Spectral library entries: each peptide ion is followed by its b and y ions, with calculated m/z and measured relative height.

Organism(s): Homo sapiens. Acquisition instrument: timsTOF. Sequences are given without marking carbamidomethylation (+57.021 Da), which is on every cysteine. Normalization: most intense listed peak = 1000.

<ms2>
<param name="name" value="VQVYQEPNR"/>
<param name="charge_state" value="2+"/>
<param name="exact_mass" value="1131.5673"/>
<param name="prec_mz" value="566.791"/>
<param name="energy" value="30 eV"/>
<m_z>228.134 327.203 386.215 490.266 515.257 618.325 643.316 806.379 905.448 1033.506</m_z>
<height>295 192 373 249 297 176 648 692 1000 146</height>
<assignment>"b2" "b3" "y3" "b4" "y4" "b5" "y5" "y6" "y7" "y8"</assignment>
</ms2>

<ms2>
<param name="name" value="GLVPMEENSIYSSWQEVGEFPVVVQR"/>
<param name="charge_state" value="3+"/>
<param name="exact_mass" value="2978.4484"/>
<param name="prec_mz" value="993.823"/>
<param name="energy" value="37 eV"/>
<m_z>270.181 303.178 402.246 498.274 627.317 629.843 697.436 756.360 844.504 870.403 955.476 973.547 1030.568 1070.519 1129.636 1233.582 1241.598 1320.614</m_z>
<height>782 1000 594 703 683 683 515 416 861 554 861 673 663 515 396 643 475 841</height>
<assignment>"b3" "y2" "y3" "b5" "b6" "y11++" "y6" "b7" "y7" "b8" "y16++" "y8" "y9" "b10" "y10" "b11" "y21++" "b12"</assignment>
</ms2>

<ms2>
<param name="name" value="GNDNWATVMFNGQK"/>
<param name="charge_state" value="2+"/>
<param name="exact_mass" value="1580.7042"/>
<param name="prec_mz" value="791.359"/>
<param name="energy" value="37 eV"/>
<m_z>287.099 332.193 401.142 446.236 587.221 593.304 658.258 724.345 759.306 823.413 858.374 924.461 989.415 995.498 1136.483 1181.577 1250.526 1295.620 1410.647 1435.606</m_z>
<height>88 58 134 308 283 247 207 1000 290 232 242 242 126 545 104 162 139 88 91 159</height>
<assignment>"b3" "y3" "b4" "y4" "b5" "y5" "b6" "y6" "b7" "y7" "b8" "y8" "b9" "y9" "b10" "y10" "b11" "y11" "y12" "b13"</assignment>
</ms2>